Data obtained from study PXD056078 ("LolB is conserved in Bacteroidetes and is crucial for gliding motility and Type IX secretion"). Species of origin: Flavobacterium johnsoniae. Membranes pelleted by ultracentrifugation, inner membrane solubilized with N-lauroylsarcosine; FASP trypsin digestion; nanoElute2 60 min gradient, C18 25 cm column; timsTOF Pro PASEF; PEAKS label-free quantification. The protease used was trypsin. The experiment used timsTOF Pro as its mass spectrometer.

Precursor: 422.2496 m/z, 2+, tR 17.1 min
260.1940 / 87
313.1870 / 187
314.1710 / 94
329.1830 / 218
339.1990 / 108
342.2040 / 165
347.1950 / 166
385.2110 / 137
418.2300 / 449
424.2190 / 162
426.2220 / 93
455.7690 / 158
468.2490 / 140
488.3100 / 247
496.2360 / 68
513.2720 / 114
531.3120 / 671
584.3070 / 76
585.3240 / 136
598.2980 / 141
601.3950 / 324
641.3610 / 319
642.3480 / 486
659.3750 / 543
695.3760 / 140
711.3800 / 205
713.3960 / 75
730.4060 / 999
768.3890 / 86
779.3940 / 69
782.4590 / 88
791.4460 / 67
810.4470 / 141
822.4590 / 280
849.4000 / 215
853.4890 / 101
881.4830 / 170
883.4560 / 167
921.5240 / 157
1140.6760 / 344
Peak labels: 347.1950 = y3; 418.2300 = y4; 531.3120 = y5; 659.3750 = y6; 730.4060 = y7; 313.1870 = b3; 329.1830 = y3-H2O; 641.3610 = y6-H2O; 642.3480 = y6-NH3; 713.3960 = y7-NH3; 314.1710 = int. LAE; 385.2110 = int. LAEA
Candidate peptides:
1) LAQLAEAK - confident, 99%
Error: -1.8 ppm
Intensity explained: 51%
Bonds covered: 5 of 7
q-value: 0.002
From protein: Acetyl-coenzyme A carboxylase carboxyl transferase subunit beta (accD, A5FJY2)
Position in protein: 185-192
Protein's organism: Flavobacterium johnsoniae